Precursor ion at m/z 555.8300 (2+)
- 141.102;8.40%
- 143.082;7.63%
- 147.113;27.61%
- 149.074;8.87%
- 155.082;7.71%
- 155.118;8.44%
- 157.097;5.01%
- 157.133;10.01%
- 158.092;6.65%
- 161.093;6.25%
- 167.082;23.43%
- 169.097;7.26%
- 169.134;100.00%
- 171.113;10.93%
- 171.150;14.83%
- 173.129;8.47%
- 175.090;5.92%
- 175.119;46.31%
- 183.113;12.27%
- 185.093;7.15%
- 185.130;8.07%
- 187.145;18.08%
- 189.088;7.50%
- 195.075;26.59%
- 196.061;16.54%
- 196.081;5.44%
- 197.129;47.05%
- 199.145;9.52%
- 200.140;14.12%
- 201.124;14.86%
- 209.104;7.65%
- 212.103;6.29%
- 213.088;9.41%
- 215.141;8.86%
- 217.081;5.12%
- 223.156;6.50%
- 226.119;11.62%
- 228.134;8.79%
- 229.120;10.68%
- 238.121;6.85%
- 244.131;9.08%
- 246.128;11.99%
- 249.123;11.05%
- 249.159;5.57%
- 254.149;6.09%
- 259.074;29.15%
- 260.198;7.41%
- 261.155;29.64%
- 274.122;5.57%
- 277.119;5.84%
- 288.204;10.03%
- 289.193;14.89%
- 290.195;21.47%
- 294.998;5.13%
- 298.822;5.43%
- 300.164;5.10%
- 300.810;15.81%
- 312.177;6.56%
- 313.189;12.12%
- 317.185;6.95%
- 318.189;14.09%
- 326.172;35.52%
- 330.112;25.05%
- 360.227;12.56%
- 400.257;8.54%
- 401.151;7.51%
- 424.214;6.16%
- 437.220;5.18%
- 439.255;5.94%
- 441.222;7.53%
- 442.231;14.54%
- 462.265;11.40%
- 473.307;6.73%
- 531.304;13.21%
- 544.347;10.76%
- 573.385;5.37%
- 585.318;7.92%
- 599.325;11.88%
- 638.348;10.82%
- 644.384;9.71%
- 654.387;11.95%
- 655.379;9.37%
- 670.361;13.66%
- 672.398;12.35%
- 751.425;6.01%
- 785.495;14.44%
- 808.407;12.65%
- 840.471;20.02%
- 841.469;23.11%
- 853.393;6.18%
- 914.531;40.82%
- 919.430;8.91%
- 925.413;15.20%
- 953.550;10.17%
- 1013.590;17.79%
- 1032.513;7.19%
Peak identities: y1 147.11, y2 261.16, y3 360.23, y4 473.31, y5 544.35, y6 672.40, y7 785.50, y8 914.53, y9 1013.59, b2 197.13, b3 326.17, b4 439.26, b6 638.35, b7 751.43, y2-NH3 244.13, y6-NH3 655.38, a2 169.13, internal-IQA 313.19, internal-EIQA 442.23
Matches:
- PVEIQALVNK (prob. 0.99)
Modified residues: none | Chemical formula: C50H87N13O15 | Calculated mass: 1109.6445 Da | Precursor error: +0.9 ppm | Share of listed intensity explained: 33% | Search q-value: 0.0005 | Protein: LYR motif containing 4 (Lyrm4, A0ABK0LUW2) | Species: Rattus norvegicus | Termini: one end was not made by the enzyme | Order not shown by the fragments: none

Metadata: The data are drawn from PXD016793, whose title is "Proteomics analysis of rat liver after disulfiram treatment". organism=Rattus norvegicus. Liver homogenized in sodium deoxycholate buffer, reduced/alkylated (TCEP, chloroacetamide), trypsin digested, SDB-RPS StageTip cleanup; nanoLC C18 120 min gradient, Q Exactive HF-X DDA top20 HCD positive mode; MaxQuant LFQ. Experimental condition: strain: Sprague-Dawley; material: liver; treatment: disulfiram; dose: 100 mg/kg body weight; medium: standard diet; time: 12 weeks. Proteolysis was carried out with trypsin. Note that fragmentation was by HCD.